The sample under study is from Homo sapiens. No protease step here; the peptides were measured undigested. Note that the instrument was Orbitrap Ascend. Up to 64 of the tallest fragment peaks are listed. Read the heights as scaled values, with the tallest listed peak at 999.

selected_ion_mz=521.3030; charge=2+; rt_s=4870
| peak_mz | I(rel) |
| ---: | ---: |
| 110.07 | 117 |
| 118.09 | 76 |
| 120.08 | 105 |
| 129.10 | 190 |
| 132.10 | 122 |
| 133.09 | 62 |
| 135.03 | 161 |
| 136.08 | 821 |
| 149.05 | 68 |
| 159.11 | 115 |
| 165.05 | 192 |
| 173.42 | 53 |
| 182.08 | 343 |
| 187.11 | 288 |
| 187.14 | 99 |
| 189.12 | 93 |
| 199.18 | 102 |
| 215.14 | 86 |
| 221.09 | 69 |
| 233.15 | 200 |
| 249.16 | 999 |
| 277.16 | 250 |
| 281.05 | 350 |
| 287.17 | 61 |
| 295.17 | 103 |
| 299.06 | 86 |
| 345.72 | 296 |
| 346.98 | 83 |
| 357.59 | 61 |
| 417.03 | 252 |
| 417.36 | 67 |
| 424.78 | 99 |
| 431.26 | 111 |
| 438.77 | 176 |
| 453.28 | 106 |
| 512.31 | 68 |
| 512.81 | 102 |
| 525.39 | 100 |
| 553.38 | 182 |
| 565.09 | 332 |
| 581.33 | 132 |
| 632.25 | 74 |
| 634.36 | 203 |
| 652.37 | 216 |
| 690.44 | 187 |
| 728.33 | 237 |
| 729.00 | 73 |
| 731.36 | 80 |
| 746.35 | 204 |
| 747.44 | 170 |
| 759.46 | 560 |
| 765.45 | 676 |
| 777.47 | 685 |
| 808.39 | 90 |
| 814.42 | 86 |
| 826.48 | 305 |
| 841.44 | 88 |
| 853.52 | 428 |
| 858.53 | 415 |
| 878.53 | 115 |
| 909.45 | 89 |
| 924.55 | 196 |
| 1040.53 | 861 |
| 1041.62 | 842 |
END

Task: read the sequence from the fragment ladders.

Given a precursor m/z of 521.3030 and a charge of 2+, the neutral mass equals 1040.591 Da.

y ions, from the C-terminus, starting at water plus a proton (19.018):
y1 132.10: +113.08 = L/I
y2 295.17: +163.07 = Y
y 581.33: +286.16 = a gap, not read here
y 652.37: +71.04 = A
y 765.45: +113.08 = L/I
y 878.53: +113.08 = L/I
MH+ - last y ion: 163.07 = Y

Beginning at a proton (1.007), read the b ions from the N-terminus:
b2 277.16: +276.15 = a gap consistent with L/I + Y
b 747.44: +470.28 = a gap, not read here
Final b -> MH+ less water: 276.15 = a gap consistent with L/I + Y

Result: YLLA[gap 286.16]YL, incomplete where a mass is shown. Leu and Ile weigh the same, so both are written L.

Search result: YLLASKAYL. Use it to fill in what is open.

286.16 Da is SKA, whose residues add up to 286.164.
Total: 1040.591 Da calculated, 1040.591 Da from the precursor.

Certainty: 99%
Fragment matches:
  132.10 y1
  136.08 immonium Y
  249.16 a2
  277.16 b2
  287.17 internal ASK
  295.17 y2
  431.26 y8-NH3^2
  581.33 y5
  634.36 y6-H2O
  652.37 y6
  747.44 b7
  765.45 y7
  878.53 y8